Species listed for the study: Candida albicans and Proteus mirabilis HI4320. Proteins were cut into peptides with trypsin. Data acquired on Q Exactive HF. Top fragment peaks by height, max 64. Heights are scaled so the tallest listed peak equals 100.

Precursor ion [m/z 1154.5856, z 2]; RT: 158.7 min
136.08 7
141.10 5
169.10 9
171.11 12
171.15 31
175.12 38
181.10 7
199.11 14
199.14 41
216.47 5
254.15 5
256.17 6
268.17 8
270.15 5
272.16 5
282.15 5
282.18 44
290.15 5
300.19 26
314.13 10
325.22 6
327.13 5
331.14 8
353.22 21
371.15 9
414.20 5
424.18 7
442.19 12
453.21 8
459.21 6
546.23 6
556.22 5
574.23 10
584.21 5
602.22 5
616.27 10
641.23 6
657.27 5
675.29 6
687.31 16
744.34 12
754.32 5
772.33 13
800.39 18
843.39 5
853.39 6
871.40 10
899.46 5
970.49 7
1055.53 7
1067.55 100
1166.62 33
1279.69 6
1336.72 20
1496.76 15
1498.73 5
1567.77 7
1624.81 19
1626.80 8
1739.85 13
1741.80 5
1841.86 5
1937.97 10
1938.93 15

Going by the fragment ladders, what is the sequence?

Precursor at m/z 1154.5856 and 2+, hence neutral mass 2307.157 Da.

Start at 19.018 (water plus a proton) and follow the y series from the C-terminus:
y1 175.12: +156.10 = R
y2 290.15: +115.03 = D
y3 453.21: +163.06 = Y
y4 616.27: +163.06 = Y
y5 687.31: +71.04 = A
y6 800.39: +113.08 = L/I
y7 899.46: +99.07 = V
y8 970.49: +71.03 = A
y9 1067.55: +97.06 = P
y10 1166.62: +99.07 = V
y11 1279.69: +113.07 = L/I
y12 1336.72: +57.03 = G
y13 1496.76: +160.04 = C(+57.02)
y? 1624.81: +128.05 = maybe Q, or A + G; order not shown
y? 1739.85: +115.04 = possibly D
From the final y ion to the full peptide (MH+): 568.31 = a stretch that the mass alone does not identify

Start at 1.007 (a proton) and follow the b series from the N-terminus:
b2 199.14: +198.13 = possibly V + V
b3 300.19: +101.05 = T

Across the two ladders, b 300.19 to the complement of y 1739.85: 269.13 = a stretch that the mass alone does not identify

Result: [198.13]T[269.13][115.04][128.05]C[+57.0215]GLVPAVLAYYDR, incomplete where a mass is shown. L = Leu or Ile.

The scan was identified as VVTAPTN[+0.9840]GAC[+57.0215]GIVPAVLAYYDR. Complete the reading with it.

VV weighs 198.137, for the gap of 198.13.
APT weighs 269.138, for the gap of 269.13.
N[+0.9840] weighs 115.027, for the gap of 115.04.
GA weighs 128.059, for the gap of 128.05.
The peptide's calculated mass is 2307.157 Da.

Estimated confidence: secure, 99%
Fragment matches: imm(Y) 136.08, internal AP-CO 141.10, internal AP 169.10, internal GI 171.11, a2 171.15, y1 175.12, internal PT-H2O 181.10, internal PT 199.11, b2 199.14, internal VTA-H2O 254.15, internal VPA 268.17, internal TAP 270.15, internal VTA 272.16, b3-H2O 282.18, y2 290.15, b3 300.19, internal PTN[+0.9840] 314.13, internal C[+57.0215]GI 331.14, b4-H2O 353.22, internal PTN[+0.9840]G 371.15, internal PTN[+0.9840]GA 442.19, y3 453.21, internal PTN[+0.9840]GAC[+57.0215] 602.22, y4 616.27, y5 687.31, y6 800.39, y7 899.46, y8 970.49, y20++ 1055.53, y9 1067.55, y10 1166.62, y11 1279.69, y12 1336.72, y13 1496.76, y15 1624.81, y16 1739.85